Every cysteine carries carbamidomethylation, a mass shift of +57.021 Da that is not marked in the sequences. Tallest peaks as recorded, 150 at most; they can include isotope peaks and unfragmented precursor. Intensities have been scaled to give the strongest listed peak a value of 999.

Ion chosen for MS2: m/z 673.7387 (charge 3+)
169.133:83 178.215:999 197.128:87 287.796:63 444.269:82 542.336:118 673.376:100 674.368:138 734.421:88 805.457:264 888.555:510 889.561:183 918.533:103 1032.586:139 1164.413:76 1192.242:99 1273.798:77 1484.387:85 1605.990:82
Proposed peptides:
1) EHLGLALALNVPVFVVVTK (prob. 0.90)
Formula: C96H159N23O24 | Precursor error: +0.7 ppm | Cleavages seen: 4 of 18 | Source protein: GTP-binding protein 1 (GTPBP1, O00178) | Position in protein: 291-309 | Protein's organism: Homo sapiens | Neutral mass: 2018.194 Da | Residues whose order the peaks leave open: E1-L7, L9-N10, P12-K19
Labelled peaks: int(VP-CO) 169.133, int(VP) 197.128, y10-H2O++ 542.336, b7 734.421, b8 805.457, y8 888.555, y8 iso1 889.561, b10 1032.586

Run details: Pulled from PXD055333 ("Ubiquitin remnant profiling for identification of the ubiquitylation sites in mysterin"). The material is from Homo sapiens. Digestion: trypsin. Instrument used: Orbitrap Fusion Lumos. Fragmentation used: HCD.